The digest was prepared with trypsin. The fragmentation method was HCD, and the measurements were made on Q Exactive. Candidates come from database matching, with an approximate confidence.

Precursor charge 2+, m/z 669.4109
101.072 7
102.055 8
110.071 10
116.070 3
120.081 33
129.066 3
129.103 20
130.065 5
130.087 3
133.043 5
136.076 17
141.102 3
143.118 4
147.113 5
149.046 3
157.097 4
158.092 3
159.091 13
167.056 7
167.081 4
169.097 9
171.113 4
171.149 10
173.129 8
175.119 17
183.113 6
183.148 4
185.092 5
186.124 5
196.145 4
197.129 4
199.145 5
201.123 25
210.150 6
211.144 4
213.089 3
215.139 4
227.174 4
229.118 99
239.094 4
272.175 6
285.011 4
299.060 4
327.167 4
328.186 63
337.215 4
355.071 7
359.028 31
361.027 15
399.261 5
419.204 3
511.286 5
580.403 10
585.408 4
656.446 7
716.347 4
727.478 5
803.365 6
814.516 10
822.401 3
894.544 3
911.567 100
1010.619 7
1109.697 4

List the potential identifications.
  VEVVPSAAALIIR: firm

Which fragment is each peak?
102.055,Imm-E
157.097,PS-CO internal
158.092,y1-NH3
167.081,PS-H2O internal
171.149,VV-CO internal
175.119,y1
185.092,PS internal
197.129,VP internal
199.145,VV internal
201.123,a2
227.174,LI internal
229.118,b2
327.167,PSAA internal
328.186,b3
511.286,PSAAAL internal
585.408,y5
656.446,y6
727.478,y7
814.516,y8
894.544,y9-NH3
911.567,y9
1109.697,y11

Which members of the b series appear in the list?
b2 and b3.

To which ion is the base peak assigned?
The identity of the m/z 911.567 peak is y9: the last 9 residues (PSAAALIIR), charge 1+.

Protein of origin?
Large ribosomal subunit protein uL11 (RRG08_015350, A0AAE1A8L4), residues 71 to 83.